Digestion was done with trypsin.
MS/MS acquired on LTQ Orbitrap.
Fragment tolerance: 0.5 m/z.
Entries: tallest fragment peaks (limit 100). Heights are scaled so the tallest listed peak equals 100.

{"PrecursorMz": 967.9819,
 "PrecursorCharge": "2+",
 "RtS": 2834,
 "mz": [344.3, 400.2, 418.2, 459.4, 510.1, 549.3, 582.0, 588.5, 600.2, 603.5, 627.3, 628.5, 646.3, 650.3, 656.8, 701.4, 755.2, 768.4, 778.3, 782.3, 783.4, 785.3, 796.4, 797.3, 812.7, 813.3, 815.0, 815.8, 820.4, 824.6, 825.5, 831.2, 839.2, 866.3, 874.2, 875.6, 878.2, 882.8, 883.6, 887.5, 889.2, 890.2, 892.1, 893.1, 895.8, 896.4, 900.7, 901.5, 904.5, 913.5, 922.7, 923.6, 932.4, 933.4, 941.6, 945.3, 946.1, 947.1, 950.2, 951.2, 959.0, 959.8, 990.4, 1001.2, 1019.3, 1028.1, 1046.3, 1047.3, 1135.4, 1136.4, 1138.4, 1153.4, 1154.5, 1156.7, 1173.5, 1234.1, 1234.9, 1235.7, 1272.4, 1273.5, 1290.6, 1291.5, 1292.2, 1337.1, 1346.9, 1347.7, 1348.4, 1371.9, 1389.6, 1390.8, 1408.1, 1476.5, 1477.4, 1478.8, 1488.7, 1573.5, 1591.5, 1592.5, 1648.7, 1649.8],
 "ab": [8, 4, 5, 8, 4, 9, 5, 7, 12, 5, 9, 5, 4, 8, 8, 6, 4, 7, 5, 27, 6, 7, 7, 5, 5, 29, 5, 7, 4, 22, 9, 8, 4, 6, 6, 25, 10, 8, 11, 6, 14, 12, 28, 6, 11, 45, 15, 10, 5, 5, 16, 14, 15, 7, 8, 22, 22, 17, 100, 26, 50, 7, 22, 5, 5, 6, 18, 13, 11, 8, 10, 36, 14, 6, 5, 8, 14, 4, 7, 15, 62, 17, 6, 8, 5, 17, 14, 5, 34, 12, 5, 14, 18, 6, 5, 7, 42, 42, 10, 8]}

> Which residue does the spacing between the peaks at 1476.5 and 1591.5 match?
It works out to 115.0, which fits aspartate (D) (residue mass 115.0).

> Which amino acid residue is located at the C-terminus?
Lysine (K)

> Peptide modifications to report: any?
Yes, the peptide bears carbamidomethylation on C4, a heavy SILAC label on K16 and a heavy SILAC label on K17.

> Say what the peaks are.
344.3 [y3], 459.4 [y4], 627.3 [b6-H2O], 628.5 [b6-H2O iso1], 701.4 [y6], 782.3 [b7], 783.4 [b7 iso1], 875.6 [y15++], 889.2 [y8], 892.1 [b16++], 945.3 [b8], 959.0 [p-H2O++], 990.4 [y9], 1046.3 [b9], 1047.3 [b9 iso1], 1135.4 [y10-H2O], 1153.4 [y10], 1154.5 [y10 iso1], 1273.5 [y11-NH3], 1290.6 [y11], 1291.5 [y11 iso1], 1347.7 [b12], 1389.6 [y12], 1390.8 [y12 iso1], 1476.5 [b13], 1488.7 [y13], 1573.5 [b14-H2O], 1591.5 [b14], 1592.5 [b14 iso1], 1648.7 [y14 or b15]

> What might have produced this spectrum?
GQTC(+57.02)VVHYTGMLEDGK(+6.02)K(+6.02)
Confidence: 0.99

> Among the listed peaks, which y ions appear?
y3, y4, y6, y8, y9, y10, y11, y12, y13 and y15.